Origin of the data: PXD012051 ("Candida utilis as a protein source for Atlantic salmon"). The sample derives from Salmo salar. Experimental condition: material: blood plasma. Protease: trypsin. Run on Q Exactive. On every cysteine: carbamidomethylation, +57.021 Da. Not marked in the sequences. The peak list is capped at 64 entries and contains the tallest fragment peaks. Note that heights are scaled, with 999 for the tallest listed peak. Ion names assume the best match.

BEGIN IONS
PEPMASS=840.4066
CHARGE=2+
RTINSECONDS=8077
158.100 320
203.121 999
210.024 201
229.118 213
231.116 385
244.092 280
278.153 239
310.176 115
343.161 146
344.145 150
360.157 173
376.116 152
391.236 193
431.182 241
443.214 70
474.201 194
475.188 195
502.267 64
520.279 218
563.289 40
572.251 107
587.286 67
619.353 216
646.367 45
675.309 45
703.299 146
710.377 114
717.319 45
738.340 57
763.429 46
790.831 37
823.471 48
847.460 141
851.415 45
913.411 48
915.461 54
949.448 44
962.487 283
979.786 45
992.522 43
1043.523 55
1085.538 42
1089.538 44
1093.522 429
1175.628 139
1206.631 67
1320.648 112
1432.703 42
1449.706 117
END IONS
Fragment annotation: 278.15 is y2, 391.24 is y3, 520.28 is y4, 619.35 is y5, 847.46 is y7, 962.49 is y8, 1093.52 is y9, 1320.65 is y11, 1449.71 is y12, 231.12 is b2, 360.16 is b3, 474.20 is b4, 587.29 is b5, 502.27 is y4-H2O, 203.12 is a2, 229.12 is internal VE, 244.09 is internal EN, 343.16 is internal VEN, 344.15 is internal DEV, 376.12 is internal MDE, 443.21 is internal DEVV, 475.19 is internal MDEV
Suggested sequence: MVENIMDEVVEIMK
Match probability: 99%
Mods: none; Chemical formula: C71H122N16O24S3; Calculated mass: 1678.7980 Da; Explained intensity: 69%; Bond coverage: 10 of 13; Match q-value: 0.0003; Observed mass: 1678.799 Da